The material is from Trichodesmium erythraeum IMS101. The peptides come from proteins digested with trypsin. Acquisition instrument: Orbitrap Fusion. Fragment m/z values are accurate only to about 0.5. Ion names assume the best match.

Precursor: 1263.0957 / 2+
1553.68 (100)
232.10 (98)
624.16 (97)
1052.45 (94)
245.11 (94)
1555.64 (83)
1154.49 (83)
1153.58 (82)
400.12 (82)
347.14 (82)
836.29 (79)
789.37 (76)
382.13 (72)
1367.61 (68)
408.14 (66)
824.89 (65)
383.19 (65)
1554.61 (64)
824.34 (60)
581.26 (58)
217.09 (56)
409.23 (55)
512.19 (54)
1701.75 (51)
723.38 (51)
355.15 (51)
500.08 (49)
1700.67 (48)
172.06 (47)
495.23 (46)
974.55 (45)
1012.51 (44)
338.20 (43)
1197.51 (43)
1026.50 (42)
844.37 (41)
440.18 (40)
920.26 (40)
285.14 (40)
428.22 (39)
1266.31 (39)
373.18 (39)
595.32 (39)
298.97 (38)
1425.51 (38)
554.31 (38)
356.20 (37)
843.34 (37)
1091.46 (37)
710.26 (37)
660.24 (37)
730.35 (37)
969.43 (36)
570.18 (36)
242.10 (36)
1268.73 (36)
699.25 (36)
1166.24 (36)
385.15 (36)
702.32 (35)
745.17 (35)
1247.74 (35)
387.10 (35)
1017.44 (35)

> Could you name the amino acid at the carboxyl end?
Arginine, symbol R.

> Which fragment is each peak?
232.10 -> y2, 347.14 -> y3, 624.16 -> y5, 723.38 -> y6, 836.29 -> y7, 1052.45 -> y9, 1153.58 -> y10, 1367.61 -> y12, 1553.68 -> y14, 1700.67 -> y15, 400.12 -> b5-H2O, 1554.61 -> y14 iso1, 1701.75 -> y15 iso1

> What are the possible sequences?
GGTTTPFYFGETITSELVNYDGR
Confidence in the match: almost certain, 99%